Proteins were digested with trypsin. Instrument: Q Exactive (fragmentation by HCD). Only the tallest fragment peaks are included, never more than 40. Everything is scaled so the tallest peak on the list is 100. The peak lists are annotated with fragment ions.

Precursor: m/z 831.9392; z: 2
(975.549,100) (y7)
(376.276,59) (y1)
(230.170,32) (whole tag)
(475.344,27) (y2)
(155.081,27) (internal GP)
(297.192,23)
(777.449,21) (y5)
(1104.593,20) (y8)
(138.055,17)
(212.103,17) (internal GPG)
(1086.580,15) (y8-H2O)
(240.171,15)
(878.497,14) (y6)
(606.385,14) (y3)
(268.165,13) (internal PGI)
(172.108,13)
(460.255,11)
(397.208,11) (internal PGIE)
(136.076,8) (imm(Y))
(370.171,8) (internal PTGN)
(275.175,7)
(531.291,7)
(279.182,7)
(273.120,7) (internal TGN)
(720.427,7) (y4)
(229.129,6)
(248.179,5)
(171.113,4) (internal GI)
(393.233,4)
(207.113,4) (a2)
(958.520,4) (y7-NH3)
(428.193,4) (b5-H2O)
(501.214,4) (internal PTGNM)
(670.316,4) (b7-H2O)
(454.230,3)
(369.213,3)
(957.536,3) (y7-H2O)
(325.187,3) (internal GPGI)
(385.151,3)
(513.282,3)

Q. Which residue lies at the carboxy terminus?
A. Lysine, i.e. K.

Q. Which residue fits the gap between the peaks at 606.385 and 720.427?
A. Gap: 114.042 | Match: asparagine (N) | Residue mass: 114.043

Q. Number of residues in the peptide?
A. The peptide is 14 residues long.

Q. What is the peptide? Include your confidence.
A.
  AYGPGIEPTGNMVK[TMT6plex] | 99%